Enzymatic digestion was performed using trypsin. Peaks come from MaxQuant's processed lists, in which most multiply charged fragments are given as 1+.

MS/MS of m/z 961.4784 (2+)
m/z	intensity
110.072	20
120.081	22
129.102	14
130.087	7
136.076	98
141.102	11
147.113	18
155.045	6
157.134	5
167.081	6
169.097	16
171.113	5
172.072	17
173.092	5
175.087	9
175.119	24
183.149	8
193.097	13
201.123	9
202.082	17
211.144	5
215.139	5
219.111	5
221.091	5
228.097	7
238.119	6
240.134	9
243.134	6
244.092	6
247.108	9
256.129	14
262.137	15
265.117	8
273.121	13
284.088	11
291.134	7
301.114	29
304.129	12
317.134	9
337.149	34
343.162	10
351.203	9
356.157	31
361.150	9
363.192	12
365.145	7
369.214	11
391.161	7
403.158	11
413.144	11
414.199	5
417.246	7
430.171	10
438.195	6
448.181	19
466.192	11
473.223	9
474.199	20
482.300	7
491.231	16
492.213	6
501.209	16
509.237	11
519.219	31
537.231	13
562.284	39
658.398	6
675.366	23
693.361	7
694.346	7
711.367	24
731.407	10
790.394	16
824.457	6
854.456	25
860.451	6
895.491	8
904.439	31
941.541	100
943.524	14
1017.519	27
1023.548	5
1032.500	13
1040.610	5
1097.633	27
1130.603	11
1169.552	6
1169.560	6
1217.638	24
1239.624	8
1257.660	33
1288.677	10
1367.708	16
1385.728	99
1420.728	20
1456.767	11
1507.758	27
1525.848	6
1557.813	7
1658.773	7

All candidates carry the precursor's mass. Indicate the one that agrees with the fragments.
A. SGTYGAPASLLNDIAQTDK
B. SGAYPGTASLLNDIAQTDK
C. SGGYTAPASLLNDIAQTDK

The answer is C. Matched fragment ions of the b and y series: 16 for A, 11 for B and 19 for C.

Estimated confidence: confident
Marked peaks: 129.102 y1-H2O | 130.087 y1-NH3 | 136.076 imm. Y | 147.113 y1 | 202.082 b3 | 238.119 int. PAS-H2O | 240.134 int. APA | 256.129 int. PAS | 262.137 y2 | 337.149 a4 | 343.162 int. LND | 363.192 y3 | 365.145 b4 | 369.214 int. PASL | 414.199 int. NDIA | 438.195 a5 | 448.181 b5-H2O | 466.192 b5 | 482.300 int. PASLL | 509.237 a6 | 519.219 b6-H2O | 537.231 b6 | 562.284 y5 | 675.366 y6 | 693.361 y13²⁺ | 790.394 y7 | 904.439 y8 | 1017.519 y9 | 1130.603 y10 | 1217.638 y11 | 1288.677 y12 | 1367.708 y13-H2O | 1385.728 y13 | 1456.767 y14 | 1557.813 y15